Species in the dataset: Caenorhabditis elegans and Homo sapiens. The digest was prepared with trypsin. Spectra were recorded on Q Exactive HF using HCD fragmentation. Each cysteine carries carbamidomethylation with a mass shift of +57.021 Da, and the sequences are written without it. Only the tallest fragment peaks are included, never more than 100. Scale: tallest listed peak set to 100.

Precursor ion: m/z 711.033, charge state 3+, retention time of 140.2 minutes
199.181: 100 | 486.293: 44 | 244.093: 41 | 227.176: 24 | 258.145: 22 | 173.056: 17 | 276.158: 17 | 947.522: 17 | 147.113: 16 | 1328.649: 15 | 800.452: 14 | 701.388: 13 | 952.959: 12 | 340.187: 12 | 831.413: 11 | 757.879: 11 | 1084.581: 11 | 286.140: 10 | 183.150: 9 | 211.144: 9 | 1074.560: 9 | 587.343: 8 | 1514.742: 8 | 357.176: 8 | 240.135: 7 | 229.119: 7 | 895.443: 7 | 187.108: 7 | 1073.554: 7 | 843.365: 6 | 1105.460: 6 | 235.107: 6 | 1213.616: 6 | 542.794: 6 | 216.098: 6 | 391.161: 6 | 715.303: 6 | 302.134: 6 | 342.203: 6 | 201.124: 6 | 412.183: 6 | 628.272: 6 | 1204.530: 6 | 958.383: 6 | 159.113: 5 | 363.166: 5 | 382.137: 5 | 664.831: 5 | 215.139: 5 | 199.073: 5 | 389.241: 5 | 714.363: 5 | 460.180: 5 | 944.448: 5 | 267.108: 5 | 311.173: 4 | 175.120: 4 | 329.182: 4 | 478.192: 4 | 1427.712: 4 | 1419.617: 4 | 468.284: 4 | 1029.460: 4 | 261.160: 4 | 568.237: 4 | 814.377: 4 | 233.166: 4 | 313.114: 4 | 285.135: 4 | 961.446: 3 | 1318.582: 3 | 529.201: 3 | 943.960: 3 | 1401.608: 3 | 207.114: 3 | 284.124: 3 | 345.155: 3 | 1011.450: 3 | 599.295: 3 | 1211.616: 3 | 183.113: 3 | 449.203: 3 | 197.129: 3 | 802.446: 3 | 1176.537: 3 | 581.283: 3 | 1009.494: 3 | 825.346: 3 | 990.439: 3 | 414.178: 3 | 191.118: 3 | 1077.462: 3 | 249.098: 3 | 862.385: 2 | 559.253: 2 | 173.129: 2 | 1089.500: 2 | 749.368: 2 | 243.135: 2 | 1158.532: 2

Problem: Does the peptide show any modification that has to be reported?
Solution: None.

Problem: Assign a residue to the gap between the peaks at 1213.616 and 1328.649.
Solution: They sit 115.033 apart, and that matches aspartate (D) (residue mass 115.027).

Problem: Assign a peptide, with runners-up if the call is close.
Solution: {"LLDGAFSVDEHFVNTPLEK": 0.99}

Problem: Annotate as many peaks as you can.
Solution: y1 (147.11), int(SV-CO) (159.11), int(DG) (173.06), int(PL-CO) (183.15), int(SV) (187.11), a2 (199.18), int(LD-CO) (201.12), int(FS-CO) (207.11), int(PL) (211.14), int(LE-CO) (215.14), int(NT) (216.10), b2 (227.18), int(LD) (229.12), int(FS) (235.11), int(LE) (243.14), int(DGA) (244.09), int(EH-H2O) (249.10), y2-H2O (258.15), int(EH) (267.11), y2 (276.16), int(SVD-H2O) (284.12), int(HF) (285.14), int(LDG) (286.14), int(SVD) (302.13), int(PLE) (340.19), b3 (342.20), int(LDGA) (357.18), int(GAFS) (363.17), int(DEH) (382.14), y3 (389.24), int(DGAF) (391.16), int(EHF) (414.18), int(FSVD) (449.20), y4-H2O (468.28), y4 (486.29), y9(2+) (542.79), y5 (587.34), y11(2+) (664.83), y6 (701.39), y12(2+) (714.36), y13-NH3(2+) (749.37), y13(2+) (757.88), y7 (800.45), y14(2+) (831.41), y16(2+) (895.44), y17-H2O(2+) (943.96), y17-NH3(2+) (944.45), y8 (947.52), y17(2+) (952.96), y18(2+) (1009.49), y9 (1084.58), y10 (1213.62), y11 (1328.65), y12 (1427.71), y13 (1514.74)

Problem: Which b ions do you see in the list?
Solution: b2 and b3.

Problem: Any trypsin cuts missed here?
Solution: Count: 0.

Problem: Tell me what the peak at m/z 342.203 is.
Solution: m/z 342.203 is identified as b3, representing the first 3 residues (LLD), charge 1+.